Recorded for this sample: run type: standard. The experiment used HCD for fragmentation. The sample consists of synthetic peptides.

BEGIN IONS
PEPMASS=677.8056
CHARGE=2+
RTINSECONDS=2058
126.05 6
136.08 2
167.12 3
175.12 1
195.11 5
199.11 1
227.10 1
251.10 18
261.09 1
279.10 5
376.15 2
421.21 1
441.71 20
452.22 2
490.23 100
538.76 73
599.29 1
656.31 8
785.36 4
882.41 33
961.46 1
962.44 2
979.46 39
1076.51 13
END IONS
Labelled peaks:
- y_1+ +R, 175.12
- y_4+ +GGY, 452.22
- y_5+ +F, 599.29
- y_6+ +G, 656.31
- y_7+ +E, 785.36
- y_8+ +P, 882.41
- y_8++, 441.71
- y_9+ +P, 979.46
- y_9++, 490.23
- y_10+ +P, 1076.51
- y_10++, 538.76
- b_2+ +DY, 279.10
- b_3+ +P, 376.15
- y_9-H2O+, 961.46
- y_9-NH3+, 962.44
- b_2-H2O+, 261.09
- a_2+, 251.10
- int. PP-CO, 167.12
- int. PP, 195.11
- int. PE-CO, 199.11
- int. PE, 227.10
- int. PPPE, 421.21
- imm. Y, 136.08
Best match: DYPPPEGFGGYR [0.99]
Molecular formula: C63H83N15O19
Precursor mass error: -1.7 ppm
Measured neutral mass: 1353.597 Da